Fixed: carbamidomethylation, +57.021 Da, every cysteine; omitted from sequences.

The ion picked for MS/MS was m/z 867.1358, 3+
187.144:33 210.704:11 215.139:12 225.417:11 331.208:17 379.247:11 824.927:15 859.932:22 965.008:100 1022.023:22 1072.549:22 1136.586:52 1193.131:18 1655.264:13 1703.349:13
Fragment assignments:
187.144	a2
215.139	b2
331.208	y3
859.932	y17^2
965.008	y19^2
1022.023	y20^2
1072.549	y21^2
1136.586	y23^2
1193.131	y24^2
Peptide candidates:
- TILGATNPLASAPGTIRGDYAIDVGR - good, 90%
PTMs: none
Monoisotopic mass: 2598.3766 Da
Precursor error: +3.5 ppm
Matched intensity: 80%
Cleavages seen: 7 of 25
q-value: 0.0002

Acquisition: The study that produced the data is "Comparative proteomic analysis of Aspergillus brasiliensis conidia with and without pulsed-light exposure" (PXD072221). Origin (species): Aspergillus brasiliensis CBS 101740. Sample details: strain: CBS 101740; material: conidia; treatment: pulsed light; dose: 1.24 J/cm2. Proteins were digested with trypsin. Data acquired on Q Exactive HF.